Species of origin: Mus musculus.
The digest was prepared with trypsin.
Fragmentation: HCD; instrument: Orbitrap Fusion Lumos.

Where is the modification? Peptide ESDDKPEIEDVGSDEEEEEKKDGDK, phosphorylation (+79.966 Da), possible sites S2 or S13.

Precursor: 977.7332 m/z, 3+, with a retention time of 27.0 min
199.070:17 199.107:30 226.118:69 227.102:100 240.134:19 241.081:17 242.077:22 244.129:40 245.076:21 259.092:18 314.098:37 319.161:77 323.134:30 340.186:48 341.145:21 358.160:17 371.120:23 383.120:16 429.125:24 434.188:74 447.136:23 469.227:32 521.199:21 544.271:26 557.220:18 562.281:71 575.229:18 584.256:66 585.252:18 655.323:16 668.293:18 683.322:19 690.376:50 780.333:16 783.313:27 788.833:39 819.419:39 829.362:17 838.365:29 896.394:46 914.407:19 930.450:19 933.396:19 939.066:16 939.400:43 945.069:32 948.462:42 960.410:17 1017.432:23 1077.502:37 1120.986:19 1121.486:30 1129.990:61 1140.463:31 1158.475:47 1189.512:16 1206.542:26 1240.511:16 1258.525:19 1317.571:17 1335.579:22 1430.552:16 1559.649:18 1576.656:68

The modification resides on S13; written in full, ESDDKPEIEDVGS(ph)DEEEEEKKDGDK. Evidence: b4+ at 447.136, b8+ at 914.407 and b10+ at 1158.475. Fits S13. Does not fit S2.

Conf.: almost certain, 99%
Marked peaks: 319.161 = y3+; 434.188 = y4+; 562.281 = y5+; 690.376 = y6+; 819.419 = y7+; 948.462 = y8+; 1077.502 = y9+; 1206.542 = y10+; 1335.579 = y11+; 668.293 = y11++; 447.136 = b4+; 575.229 = b5+; 914.407 = b8+; 1158.475 = b10+; 244.129 = y2-H2O+; 544.271 = y5-H2O+; 930.450 = y8-H2O+; 1189.512 = y10-NH3+; 1317.571 = y11-H2O+; 1576.656 = y14-H3PO4+; 788.833 = y14-H3PO4++; 838.365 = y15-H3PO4++; 1129.990 = y20-H3PO4++; 199.070 = b2-H2O+; 314.098 = b3-H2O+; 429.125 = b4-H2O+; 557.220 = b5-H2O+; 783.313 = b7-H2O+; 896.394 = b8-H2O+; 1140.463 = b10-H2O+; 1240.511 = b11-NH3+; 945.069 = parent-H3PO4+++; 199.107 = int(PE-CO); 227.102 = int(PE); 241.081 = int(EE-H2O); 245.076 = int(ED); 259.092 = int(EE); 340.186 = int(PEI); 358.160 = int(IED); 469.227 = int(PEIE); 584.256 = int(PEIED); 683.322 = int(PEIEDV)